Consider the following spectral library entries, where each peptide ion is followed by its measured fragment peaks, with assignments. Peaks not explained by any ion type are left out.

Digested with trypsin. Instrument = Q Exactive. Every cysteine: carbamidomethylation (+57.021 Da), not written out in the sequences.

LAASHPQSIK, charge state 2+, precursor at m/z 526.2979
    110.071   33.0% [imm(H)]
    129.102   17.9% [y1-H2O]
    130.086   24.0% [y1-NH3]
    147.112   26.3% [y1]
    157.133   43.2% [a2]
    185.128   43.2% [b2]
    197.103   4.8% [SH-CO internal]
    225.098   3.9% [SH internal]
    226.118   14.3% [PQ internal]
    256.166   4.0% [b3]
    296.136   6.2% [ASH internal]
    313.150   21.1% [PQS internal]
    347.229   5.1% [y3]
    355.204   4.8% [y6 2+]
    367.173   4.7% [AASH internal]
    425.230   4.9% [y8-H2O 2+]
    469.752   17.6% [y9 2+]
    572.338   100.0% [y5]
    796.429   9.4% [y7]
    867.467   17.5% [y8]
Estimated probability: 0.99

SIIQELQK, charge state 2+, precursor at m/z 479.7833
    84.045   7.7% [imm(E-H2O)]
    84.082   9.2% [imm(K-NH3)]
    86.097   81.3% [imm(L/I)]
    101.072   7.2% [imm(Q)]
    102.055   5.8% [imm(E)]
    130.087   4.9% [y1-NH3]
    147.113   8.8% [y1]
    173.129   100.0% [a2]
    201.124   20.7% [b2]
    242.150   16.0% [IQ internal]
    257.161   5.5% [y2-H2O]
    258.109   3.5% [QE internal]
    258.145   9.3% [y2-NH3]
    275.171   8.0% [y2]
    353.183   3.4% [IQE-H2O internal]
    371.193   23.2% [IQE internal]
    388.256   10.0% [y3]
    484.277   4.0% [IIQE internal]
    499.250   2.0% [QELQ internal]
    499.288   6.1% [y4-H2O]
    517.299   14.6% [y4]
    627.346   6.5% [y5-H2O]
    628.331   17.6% [y5-NH3]
    645.357   18.1% [y5]
    741.415   1.3% [y6-NH3]
    758.442   35.5% [y6]
Estimated probability: 0.99

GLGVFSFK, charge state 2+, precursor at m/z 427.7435
    120.081   54.5% [imm(F)]
    129.103   28.8% [y1-H2O]
    130.087   10.9% [y1-NH3]
    143.118   100.0% [a2]
    147.113   17.5% [y1]
    157.097   6.4% [GV internal]
    171.113   16.0% [b2]
    207.113   10.3% [FS-CO internal]
    217.098   3.4% [FS-H2O internal]
    228.134   7.3% [b3]
    235.108   7.7% [FS internal]
    294.182   24.0% [y2]
    304.165   6.1% [GVF internal]
    363.204   1.2% [y3-H2O]
    381.213   20.5% [y3]
    391.197   2.5% [GVFS internal]
    510.272   6.6% [y4-H2O]
    528.284   21.3% [y4]
    684.371   37.0% [y6]
Estimated probability: 0.99